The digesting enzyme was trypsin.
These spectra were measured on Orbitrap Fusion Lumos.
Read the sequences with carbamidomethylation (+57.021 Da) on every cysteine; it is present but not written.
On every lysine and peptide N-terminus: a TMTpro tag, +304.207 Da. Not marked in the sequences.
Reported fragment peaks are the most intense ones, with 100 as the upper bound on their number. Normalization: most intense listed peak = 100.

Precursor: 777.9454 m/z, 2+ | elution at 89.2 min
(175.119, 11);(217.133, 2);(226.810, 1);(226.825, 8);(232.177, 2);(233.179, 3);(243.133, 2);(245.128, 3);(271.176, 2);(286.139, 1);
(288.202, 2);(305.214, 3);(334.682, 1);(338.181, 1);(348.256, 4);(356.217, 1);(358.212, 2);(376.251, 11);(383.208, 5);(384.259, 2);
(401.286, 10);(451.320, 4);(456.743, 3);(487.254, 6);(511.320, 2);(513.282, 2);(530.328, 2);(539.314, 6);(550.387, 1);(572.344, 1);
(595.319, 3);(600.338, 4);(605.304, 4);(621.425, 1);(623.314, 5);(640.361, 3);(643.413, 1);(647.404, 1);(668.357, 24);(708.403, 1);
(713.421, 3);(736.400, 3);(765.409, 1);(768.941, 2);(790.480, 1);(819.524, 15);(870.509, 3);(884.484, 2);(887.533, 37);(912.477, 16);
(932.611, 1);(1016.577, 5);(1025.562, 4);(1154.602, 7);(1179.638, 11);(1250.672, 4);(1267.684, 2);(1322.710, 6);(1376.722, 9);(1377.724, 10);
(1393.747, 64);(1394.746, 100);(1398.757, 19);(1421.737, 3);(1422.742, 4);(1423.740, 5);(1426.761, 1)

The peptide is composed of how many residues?
Peptide length = 10 residues.

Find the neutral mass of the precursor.
(m/z − 1.00728) × 2 = 1553.876 Da.

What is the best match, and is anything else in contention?
* AYEPFIELLR | 0.99

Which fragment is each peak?
- 175.119: y(1)
- 288.202: y(2)
- 401.286: y(3)
- 530.328: y(4)
- 643.413: y(5)
- 790.480: y(6)
- 887.533: y(7)
- 1016.577: y(8)
- 1179.638: y(9)
- 376.251: b(1)
- 539.314: b(2)
- 668.357: b(3)
- 765.409: b(4)
- 912.477: b(5)
- 1025.562: b(6)
- 1154.602: b(7)
- 1267.684: b(8)
- 271.176: y(2)-NH3
- 384.259: y(3)-NH3
- 870.509: y(7)-NH3
- 348.256: a(1)
- 511.320: a(2)
- 640.361: a(3)
- 884.484: a(5)
- 768.941: p-H2O 2+
- 356.217: IEL internal
- 358.212: PFI internal
- 487.254: EPFI internal
- 600.338: PFIEL internal
- 713.421: PFIELL internal
- 305.214: whole tag

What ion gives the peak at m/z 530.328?
The peak at m/z 530.328 belongs to y(4), i.e. the last 4 residues (ELLR), charge 1+.

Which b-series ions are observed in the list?
b1, b2, b3, b4, b5, b6, b7 and b8.

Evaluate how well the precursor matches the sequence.
The calculated value is m/z 777.9462, and the resulting error is -1.0 ppm.

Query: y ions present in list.
y1, y2, y3, y4, y5, y6, y7, y8 and y9.